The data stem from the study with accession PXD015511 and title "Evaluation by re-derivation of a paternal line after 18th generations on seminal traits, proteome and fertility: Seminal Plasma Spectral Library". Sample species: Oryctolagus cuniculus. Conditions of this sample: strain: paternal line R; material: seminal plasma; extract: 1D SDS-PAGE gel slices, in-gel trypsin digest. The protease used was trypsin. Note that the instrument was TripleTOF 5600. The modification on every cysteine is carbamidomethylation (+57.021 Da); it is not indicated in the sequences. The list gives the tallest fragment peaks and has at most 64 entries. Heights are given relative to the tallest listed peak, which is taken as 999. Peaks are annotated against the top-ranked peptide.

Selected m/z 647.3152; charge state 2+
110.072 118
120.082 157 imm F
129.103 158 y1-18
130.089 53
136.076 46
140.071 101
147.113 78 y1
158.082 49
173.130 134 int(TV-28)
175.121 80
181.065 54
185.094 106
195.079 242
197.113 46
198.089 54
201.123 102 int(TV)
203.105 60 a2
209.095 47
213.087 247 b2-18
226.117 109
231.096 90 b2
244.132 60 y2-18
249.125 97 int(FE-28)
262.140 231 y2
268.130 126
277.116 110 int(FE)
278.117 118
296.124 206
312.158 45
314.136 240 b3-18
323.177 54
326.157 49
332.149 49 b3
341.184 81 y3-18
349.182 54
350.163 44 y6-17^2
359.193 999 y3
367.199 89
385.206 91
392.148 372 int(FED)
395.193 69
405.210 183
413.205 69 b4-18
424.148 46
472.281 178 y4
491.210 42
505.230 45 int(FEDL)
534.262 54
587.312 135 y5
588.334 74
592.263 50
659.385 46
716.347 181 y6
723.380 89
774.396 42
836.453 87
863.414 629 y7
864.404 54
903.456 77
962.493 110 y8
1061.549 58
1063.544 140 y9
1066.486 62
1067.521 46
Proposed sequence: ETTVFEDLPDK
Confidence: 0.99
Monoisotopic mass: 1292.6136 Da; Intensity explained: 61%; Bond coverage: 9 of 10; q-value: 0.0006; Taxon: Oryctolagus cuniculus; Measured neutral mass: 1292.616 Da